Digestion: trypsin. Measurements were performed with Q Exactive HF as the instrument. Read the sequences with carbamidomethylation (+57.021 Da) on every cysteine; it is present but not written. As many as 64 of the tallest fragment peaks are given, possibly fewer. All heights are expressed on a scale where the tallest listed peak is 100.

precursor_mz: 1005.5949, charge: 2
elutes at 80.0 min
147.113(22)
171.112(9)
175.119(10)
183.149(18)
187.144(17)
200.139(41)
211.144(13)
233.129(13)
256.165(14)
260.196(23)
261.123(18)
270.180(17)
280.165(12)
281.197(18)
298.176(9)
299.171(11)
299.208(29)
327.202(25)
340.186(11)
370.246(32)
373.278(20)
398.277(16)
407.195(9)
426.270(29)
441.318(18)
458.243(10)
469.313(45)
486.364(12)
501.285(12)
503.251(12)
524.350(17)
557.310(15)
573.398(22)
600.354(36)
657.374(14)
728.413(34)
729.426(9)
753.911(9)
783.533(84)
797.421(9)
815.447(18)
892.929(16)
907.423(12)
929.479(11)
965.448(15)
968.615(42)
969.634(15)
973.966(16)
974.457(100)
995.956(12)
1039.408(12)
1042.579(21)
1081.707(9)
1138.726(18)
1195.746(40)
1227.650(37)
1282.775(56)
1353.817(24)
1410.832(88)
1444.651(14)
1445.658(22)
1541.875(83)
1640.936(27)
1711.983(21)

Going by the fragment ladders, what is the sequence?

Precursor m/z 1005.5949 at 2+ works out to 2009.175 Da neutral mass.

y ions read from the C-terminal end; the starting point is water plus a proton (19.018):
y1 147.113: +128.095 = K
y2 260.196: +113.083 = L/I
y3 373.278: +113.082 = L/I
y4 486.364: +113.086 = L/I
y5 573.398: +87.034 = S
y7 783.533: +210.135 = a gap consistent with L/I + P
y9 968.615: +185.082 = a gap consistent with A + N, or G + Q
y10 1081.707: +113.092 = L/I
y11 1138.726: +57.019 = G
y12 1195.746: +57.020 = G
y13 1282.775: +87.029 = S
y14 1353.817: +71.042 = A
y15 1410.832: +57.015 = G
y16 1541.875: +131.043 = M
y17 1640.936: +99.061 = V
y18 1711.983: +71.047 = A
Step from the final y ion to the whole peptide (MH+): 298.20 = a gap, not read here

Reading from the N-terminal end, the b series starts at a proton (1.007):
b2 200.139: +199.132 = a gap consistent with A + K
b3 299.208: +99.069 = V
b4 370.246: +71.038 = A
b5 469.313: +99.067 = V
b6 600.354: +131.041 = M
b7 657.374: +57.020 = G
b8 728.413: +71.039 = A
b9 815.447: +87.034 = S
b? 929.479: +114.032 = perhaps N, or G + G
b? 1042.579: +113.100 = L/I
b? 1227.650: +185.071 = a gap consistent with A + N, or G + Q

Partial sequence: [199.132]VAVMGASGGL[185.071][210.135]SLLLK. Each L may be isoleucine.

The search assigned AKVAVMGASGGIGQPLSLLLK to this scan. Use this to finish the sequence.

Gap 199.132 -> AK (199.132)
Gap 185.071 -> GQ (185.080)
Gap 210.135 -> PL (210.137)
Calculated mass 2009.171 Da; observed 2009.175 Da.

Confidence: very high
Assigned peaks: y1 (147.113); y2 (260.196); y3 (373.278); y4 (486.364); y5 (573.398); y7 (783.533); y9 (968.615); y10 (1081.707); y11 (1138.726); y12 (1195.746); y13 (1282.775); y14 (1353.817); y15 (1410.832); y16 (1541.875); y17 (1640.936); y18 (1711.983); b2 (200.139); b3 (299.208); b4 (370.246); b5 (469.313); b6 (600.354); b7 (657.374); b8 (728.413); b9 (815.447); b11 (929.479); b12 (1042.579); b14 (1227.650); b3-H2O (281.197); b17-H2O(2+) (753.911); a5 (441.318); internal VA (171.112); internal PL-CO (183.149); internal PL (211.144); internal VAV (270.180); internal PLS-H2O (280.165); internal PLS (298.176); internal IGQ (299.171); internal KVAV (398.277)